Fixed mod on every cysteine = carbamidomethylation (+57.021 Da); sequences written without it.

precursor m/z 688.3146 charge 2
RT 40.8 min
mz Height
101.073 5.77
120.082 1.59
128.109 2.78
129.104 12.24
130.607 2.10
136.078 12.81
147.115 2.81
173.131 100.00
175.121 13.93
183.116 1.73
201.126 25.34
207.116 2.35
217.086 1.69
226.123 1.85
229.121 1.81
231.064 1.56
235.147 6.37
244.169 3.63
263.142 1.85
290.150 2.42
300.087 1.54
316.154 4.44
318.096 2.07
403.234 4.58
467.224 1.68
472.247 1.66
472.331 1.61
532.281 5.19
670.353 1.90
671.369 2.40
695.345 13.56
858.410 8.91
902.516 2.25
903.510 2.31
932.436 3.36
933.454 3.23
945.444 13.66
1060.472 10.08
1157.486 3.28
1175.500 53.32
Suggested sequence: TVDDSYYELDR 0.99
Molecular formula: C59H86N14O24; Precursor mass error: +15.0 ppm; Explained intensity: 81%; Bonds covered: 9 of 10; Protein: LCP family protein (RAK27_08945, A0AAW9K5X0); Taxon: Carnobacterium maltaromaticum; Neutral mass: 1374.615 Da; Residues the ladder does not order: T1-V2
Annotated peaks:
173.131	a2
1175.500	y9
201.126	b2
175.121	y1
945.444	y7
695.345	y5
136.078	imm. Y
1060.472	y8
858.410	y6
532.281	y4
403.234	y3
316.154	b3
1157.486	y9-H2O
290.150	y2
318.096	int. DDS
229.121	int. LD
183.116	b2-H2O
231.064	int. DD
300.087	int. DDS-H2O

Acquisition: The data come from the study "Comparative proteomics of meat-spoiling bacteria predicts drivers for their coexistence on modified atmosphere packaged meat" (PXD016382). Experimental condition: material: bacterial cells; medium: meat simulation medium; time: exponential growth phase. Proteolysis: trypsin. The measurements used Q Exactive HF-X as the mass spectrometer and HCD for fragmentation.